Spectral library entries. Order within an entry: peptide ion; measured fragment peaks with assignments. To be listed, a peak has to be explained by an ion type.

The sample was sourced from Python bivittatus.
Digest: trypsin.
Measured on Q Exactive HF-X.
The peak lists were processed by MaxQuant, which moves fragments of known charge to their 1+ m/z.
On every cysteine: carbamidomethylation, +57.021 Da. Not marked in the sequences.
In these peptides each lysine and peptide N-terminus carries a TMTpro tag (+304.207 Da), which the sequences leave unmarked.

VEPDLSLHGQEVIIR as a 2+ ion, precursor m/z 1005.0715
[110.072, 1.76%] (imm H)
[175.119, 7.78%] (y1)
[288.203, 1.39%] (y2)
[305.214, 5.41%] (tag ion)
[376.288, 8.36%] (a1)
[401.287, 1.71%] (y3)
[404.282, 22.22%] (b1)
[500.355, 5.39%] (y4)
[505.330, 3.33%] (a2)
[533.325, 24.05%] (b2)
[629.398, 1.19%] (y5)
[745.405, 10.38%] (b4)
[814.478, 7.37%] (y7)
[858.489, 2.37%] (b5)
[945.522, 2.63%] (b6)
[951.536, 7.46%] (y8)
[996.065, 3.23%] (precursor-H2O++)
[1040.596, 1.36%] (b7-H2O)
[1058.605, 2.83%] (b7)
[1064.620, 3.17%] (y9)
[1151.653, 5.71%] (y10)
[1195.663, 2.67%] (b8)
[1264.736, 22.41%] (y11)
[1362.740, 1.20%] (b10-H2O)
[1379.761, 2.10%] (y12)
[1380.743, 1.51%] (b10)
[1458.794, 1.84%] (y13-H2O)
[1476.816, 30.08%] (y13)
[1509.786, 7.07%] (b11)
[1587.846, 3.89%] (y14-H2O)
[1605.859, 13.33%] (y14)
[1608.854, 5.48%] (b12)
[1704.926, 2.18%] (b13-NH3)
[1721.938, 4.03%] (b13)
[1835.025, 1.28%] (b14)
[2009.132, 100.00%] (precursor)
ID confidence: high, 99%

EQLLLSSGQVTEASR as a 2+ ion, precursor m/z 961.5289
[112.087, 1.55%] (imm R-NH3)
[158.092, 1.10%] (y1-NH3)
[175.119, 4.85%] (y1)
[305.215, 4.07%] (tag ion)
[333.188, 3.85%] (y3)
[406.263, 1.83%] (a1)
[434.257, 8.46%] (b1)
[534.322, 1.38%] (a2)
[562.316, 5.86%] (b2)
[647.406, 2.70%] (a3)
[675.400, 7.96%] (b3)
[760.487, 1.03%] (a4)
[788.485, 9.53%] (b4)
[790.404, 1.04%] (y7)
[847.427, 2.72%] (y8)
[901.568, 6.26%] (b5)
[934.458, 3.79%] (y9)
[988.597, 2.08%] (b6)
[1021.491, 9.84%] (y10)
[1134.575, 9.88%] (y11)
[1247.659, 8.50%] (y12)
[1260.710, 1.64%] (b9)
[1360.746, 4.75%] (y13)
[1460.816, 1.01%] (b11)
[1470.781, 1.62%] (y14-H2O)
[1488.802, 7.68%] (y14)
[1922.047, 100.00%] (precursor)
ID confidence: high, 99%